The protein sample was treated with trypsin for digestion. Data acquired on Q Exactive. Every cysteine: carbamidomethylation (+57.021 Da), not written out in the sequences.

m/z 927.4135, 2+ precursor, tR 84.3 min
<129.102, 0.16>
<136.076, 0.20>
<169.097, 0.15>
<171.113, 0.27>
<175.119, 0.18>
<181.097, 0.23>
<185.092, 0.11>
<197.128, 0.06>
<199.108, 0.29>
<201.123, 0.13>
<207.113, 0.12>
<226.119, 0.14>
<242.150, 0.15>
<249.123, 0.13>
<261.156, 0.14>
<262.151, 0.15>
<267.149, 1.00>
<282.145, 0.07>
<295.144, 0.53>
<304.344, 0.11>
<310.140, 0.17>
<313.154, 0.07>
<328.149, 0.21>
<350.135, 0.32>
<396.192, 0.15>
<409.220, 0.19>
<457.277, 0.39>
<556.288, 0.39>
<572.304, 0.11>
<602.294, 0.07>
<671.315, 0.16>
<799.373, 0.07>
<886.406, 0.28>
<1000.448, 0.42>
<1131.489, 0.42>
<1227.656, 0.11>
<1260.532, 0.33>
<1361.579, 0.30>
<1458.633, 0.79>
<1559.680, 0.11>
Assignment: FFTPTEMNSQDFFSR (prob. 0.99)
Mods: none
Elemental formula: C84H116N20O26S
Calculated mass: 1852.8090 Da
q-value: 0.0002
Marked peaks: y(1) +R = 175.119, y(2) +S = 262.151, y(3) +F = 409.220, y(4) +F = 556.288, y(5) +D = 671.315, y(6) +Q = 799.373, y(7) +S = 886.406, y(8) +N = 1000.448, y(9) +M = 1131.489, y(10) +E = 1260.532, y(11) +T = 1361.579, y(12) +P = 1458.633, y(13) +T = 1559.680, b(2) +FF = 295.144, b(3) +T = 396.192, a(2) = 267.149, int(TP-CO) = 171.113, int(TP-H2O) = 181.097, int(TP) = 199.108, int(FT) = 249.123, int(PTE-H2O) = 310.140, int(PTE) = 328.149